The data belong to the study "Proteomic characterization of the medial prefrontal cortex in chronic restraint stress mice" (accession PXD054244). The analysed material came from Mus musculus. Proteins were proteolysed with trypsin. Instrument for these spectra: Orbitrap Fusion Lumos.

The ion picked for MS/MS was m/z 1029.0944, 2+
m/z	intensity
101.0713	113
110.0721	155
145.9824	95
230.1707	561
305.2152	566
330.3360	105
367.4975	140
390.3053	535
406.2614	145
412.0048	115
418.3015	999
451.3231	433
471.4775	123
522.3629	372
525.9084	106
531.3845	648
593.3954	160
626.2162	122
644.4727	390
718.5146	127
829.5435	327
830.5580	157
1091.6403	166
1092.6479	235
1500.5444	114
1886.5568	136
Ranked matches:
- (tmtpro)-IILGQFDQNMAAK(tmtpro) (99%)
Calculated mass: 2056.1636 Da
Matched intensity: 66%
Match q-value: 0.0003
Taxon: Mus musculus
Residues whose order the peaks leave open: G4-Q5, F6-D7, Q8-M10
Assignments: 101.07 is immonium Q, 305.22 is whole tag, 390.31 is a1, 418.30 is b1, 451.32 is y1, 522.36 is y2, 531.38 is b2, 593.40 is y3, 644.47 is b3, 829.54 is b5, 1091.64 is b7